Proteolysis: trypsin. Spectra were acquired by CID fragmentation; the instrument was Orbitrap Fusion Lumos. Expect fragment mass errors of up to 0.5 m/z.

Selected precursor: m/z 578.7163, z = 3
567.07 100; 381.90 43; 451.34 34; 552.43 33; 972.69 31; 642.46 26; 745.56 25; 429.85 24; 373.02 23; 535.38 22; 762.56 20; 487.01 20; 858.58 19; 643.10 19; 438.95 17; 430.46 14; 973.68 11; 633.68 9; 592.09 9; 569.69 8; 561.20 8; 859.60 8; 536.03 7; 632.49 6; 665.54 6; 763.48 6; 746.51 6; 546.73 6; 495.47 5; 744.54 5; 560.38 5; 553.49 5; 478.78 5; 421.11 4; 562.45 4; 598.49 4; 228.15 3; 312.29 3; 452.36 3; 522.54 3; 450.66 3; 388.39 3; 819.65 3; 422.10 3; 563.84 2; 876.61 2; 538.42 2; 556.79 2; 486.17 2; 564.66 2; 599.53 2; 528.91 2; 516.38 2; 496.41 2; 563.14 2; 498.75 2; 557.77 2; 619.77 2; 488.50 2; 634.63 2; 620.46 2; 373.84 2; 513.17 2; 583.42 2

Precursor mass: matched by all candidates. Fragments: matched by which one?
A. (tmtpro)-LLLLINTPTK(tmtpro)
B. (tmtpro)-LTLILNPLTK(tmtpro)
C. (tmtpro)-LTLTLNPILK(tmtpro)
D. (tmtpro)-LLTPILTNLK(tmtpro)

Answer: B

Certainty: near certain
Peak labels: 381.90 y4++ | 429.85 b5++ or y5-H2O++ | 438.95 y5++ | 451.34 y1 | 452.36 y1 isotope | 487.01 b6++ | 495.47 y6++ | 535.38 b7++ or y2-NH3 | 552.43 y2 | 553.49 y2 isotope | 592.09 b8++ | 632.49 b3 | 633.68 b9-H2O++ | 642.46 b9++ | 665.54 y3 | 744.54 y4-H2O | 745.56 b4 | 746.51 b4 isotope | 762.56 y4 | 763.48 y4 isotope | 858.58 b5 or y5-H2O | 876.61 y5 | 972.69 b6 | 973.68 b6 isotope